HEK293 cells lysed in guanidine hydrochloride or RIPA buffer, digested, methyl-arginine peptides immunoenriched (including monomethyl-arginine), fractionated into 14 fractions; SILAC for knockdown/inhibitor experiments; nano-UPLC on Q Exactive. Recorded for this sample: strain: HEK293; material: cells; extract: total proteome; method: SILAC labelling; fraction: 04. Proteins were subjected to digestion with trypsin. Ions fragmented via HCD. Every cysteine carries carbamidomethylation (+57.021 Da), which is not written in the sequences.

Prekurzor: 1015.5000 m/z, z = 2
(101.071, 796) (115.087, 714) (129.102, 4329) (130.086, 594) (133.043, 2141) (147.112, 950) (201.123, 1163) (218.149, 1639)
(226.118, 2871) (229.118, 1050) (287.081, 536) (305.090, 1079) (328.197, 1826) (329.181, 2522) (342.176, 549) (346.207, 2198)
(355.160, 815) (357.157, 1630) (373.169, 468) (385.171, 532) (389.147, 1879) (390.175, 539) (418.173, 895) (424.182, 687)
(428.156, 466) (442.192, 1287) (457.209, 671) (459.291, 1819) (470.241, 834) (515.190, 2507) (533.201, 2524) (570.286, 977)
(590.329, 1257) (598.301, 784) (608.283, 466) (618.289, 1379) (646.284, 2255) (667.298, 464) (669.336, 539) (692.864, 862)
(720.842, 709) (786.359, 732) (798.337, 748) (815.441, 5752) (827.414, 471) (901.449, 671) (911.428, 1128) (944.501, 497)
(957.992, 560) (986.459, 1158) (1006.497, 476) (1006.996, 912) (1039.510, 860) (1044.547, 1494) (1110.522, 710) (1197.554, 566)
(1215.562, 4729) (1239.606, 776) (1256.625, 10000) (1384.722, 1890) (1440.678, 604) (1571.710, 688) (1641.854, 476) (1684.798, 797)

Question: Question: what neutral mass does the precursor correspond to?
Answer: 2028.985 Da, from (m/z − 1.00728) × 2.

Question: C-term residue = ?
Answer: Lysine (K).

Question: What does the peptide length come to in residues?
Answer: Length: 18 residues.

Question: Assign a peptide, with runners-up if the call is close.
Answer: DLCSGLKPDTQPQMIQAK
P(correct): 99%
Competing matches: none

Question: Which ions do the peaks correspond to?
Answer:
101.07: immonium Q
129.10: y1-H2O
130.09: y1-NH3
133.04: immonium C(cam)
147.11: y1
201.12: a2
218.15: y2
226.12: internal QP
229.12: b2
287.08: internal CSG-H2O
305.09: internal CSG
328.20: y3-H2O
329.18: y3-NH3
346.21: y3
357.16: internal PQM
389.15: b3
418.17: internal LCSG
442.19: internal PDTQ
459.29: y4
470.24: internal PQMI
515.19: b5-H2O
533.20: b5
590.33: y5
598.30: internal PQMIQ
608.28: b11^2
618.29: a6
646.28: b6
667.30: internal PDTQPQ
669.34: internal PQMIQA
692.86: y12^2
720.84: b13^2
786.36: b14^2
815.44: y7
901.45: y16^2
957.99: y17^2
986.46: b9
1006.50: precursor-H2O^2
1007.00: precursor-NH3^2
1044.55: y9
1197.55: b11-H2O
1215.56: b11
1239.61: y11-NH3
1256.63: y11
1384.72: y12
1440.68: b13
1571.71: b14
1641.85: y15
1684.80: b15